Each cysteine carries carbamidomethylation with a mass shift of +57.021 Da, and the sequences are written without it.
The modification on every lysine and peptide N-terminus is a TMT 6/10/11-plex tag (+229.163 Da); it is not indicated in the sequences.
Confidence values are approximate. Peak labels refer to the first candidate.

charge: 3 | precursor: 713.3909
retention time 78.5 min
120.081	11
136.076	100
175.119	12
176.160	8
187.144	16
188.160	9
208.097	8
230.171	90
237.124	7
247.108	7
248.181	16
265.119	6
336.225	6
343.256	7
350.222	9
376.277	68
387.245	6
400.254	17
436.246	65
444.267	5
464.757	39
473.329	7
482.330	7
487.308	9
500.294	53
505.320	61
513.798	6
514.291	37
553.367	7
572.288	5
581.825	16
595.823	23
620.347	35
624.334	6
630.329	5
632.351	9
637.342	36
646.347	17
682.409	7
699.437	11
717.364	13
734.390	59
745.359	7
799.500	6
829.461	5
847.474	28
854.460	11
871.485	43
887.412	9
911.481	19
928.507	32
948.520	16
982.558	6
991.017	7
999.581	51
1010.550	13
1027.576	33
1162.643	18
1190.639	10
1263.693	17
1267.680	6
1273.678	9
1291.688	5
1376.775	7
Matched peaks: Imm-Y 136.076, whole tag 230.171, YT-CO internal 237.124, YT-H2O internal 247.108, YT internal 265.119, b1 343.256, b4++ 350.222, y1 376.277, b6++ 436.246, b7++ 464.757, b2-NH3 482.330, y2-H2O 487.308, y2 505.320, b8++ 514.291, b3-NH3 553.367, b9++ 595.823, y3 620.347, b10-H2O++ 637.342, b10++ 646.347, b4-NH3 682.409, b4 699.437, y4-NH3 717.364, y4 734.390, y5-H2O 829.461, y5 847.474, b6-NH3 854.460, b6 871.485, b7-NH3 911.481, b7 928.507, y6 948.520, a8 999.581, b8-NH3 1010.550, b8 1027.576, a9 1162.643, b9 1190.639, a10 1263.693, y9 1267.680, b10-H2O 1273.678, b10 1291.688
Top candidate: LRAEGDGVYTLNDEK
Reliability: almost certain, 99%
PTMs: only the fixed ones
Formula: C87[13C]8H154N22[15N]2O31
Calculated mass: 2137.1421 Da
Bonds covered: 11 of 14
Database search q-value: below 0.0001
Protein's organism: Mus musculus
Neutral mass: 2137.151 Da
Order not shown by the fragments: R2-E4, G5-D6

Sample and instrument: Sampled organism(s): Mus musculus. Recorded for this sample: material: spinal cord, Triton X-100 insoluble fraction; extract: 0.5% Triton X-100 insoluble fraction. Proteolysis: trypsin. Spectra were acquired on Orbitrap Fusion Lumos.